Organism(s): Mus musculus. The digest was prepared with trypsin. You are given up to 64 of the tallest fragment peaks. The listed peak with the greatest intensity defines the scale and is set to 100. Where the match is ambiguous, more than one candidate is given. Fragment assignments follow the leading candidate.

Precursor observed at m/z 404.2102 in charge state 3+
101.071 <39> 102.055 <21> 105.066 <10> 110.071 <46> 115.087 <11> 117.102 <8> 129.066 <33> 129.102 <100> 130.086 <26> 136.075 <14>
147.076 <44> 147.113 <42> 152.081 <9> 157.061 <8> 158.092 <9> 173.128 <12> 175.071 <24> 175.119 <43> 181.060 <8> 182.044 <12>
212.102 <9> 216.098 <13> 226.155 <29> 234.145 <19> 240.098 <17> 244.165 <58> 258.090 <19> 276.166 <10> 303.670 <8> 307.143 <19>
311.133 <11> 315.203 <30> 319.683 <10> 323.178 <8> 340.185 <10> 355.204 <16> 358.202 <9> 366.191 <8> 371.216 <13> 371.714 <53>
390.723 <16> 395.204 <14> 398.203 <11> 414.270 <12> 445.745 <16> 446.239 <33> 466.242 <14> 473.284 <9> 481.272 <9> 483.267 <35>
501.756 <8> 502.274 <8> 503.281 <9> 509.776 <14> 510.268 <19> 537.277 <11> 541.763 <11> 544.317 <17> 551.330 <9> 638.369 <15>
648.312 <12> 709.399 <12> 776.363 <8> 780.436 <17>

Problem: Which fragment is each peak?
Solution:
- y1 +K, 147.11
- y2 +P, 244.17
- y3 +A, 315.20
- y4 +V, 414.27
- y5 +H, 551.33
- y5(2+), 276.17
- y6(2+) +S, 319.68
- y7 +A, 709.40
- y7(2+), 355.20
- y8 +A, 780.44
- y8(2+), 390.72
- b2 +SS, 175.07
- y1-H2O, 129.10
- y1-NH3, 130.09
- y2-H2O, 226.16
- y9-H2O(2+), 445.75
- y9-NH3(2+), 446.24
- y10-H2O(2+), 509.78
- y10-NH3(2+), 510.27
- b2-H2O, 157.06
- a2, 147.08
- precursor-H2O(3+), 398.20
- internal ASHV, 395.20
- immonium Q, 101.07
- immonium H, 110.07

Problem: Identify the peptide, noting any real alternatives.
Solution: SSQQAASHVAPK 0.99

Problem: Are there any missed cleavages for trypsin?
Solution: Missed sites: 0.

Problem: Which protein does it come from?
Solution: Ceruloplasmin (Cp, Q61147), residues 496 to 507.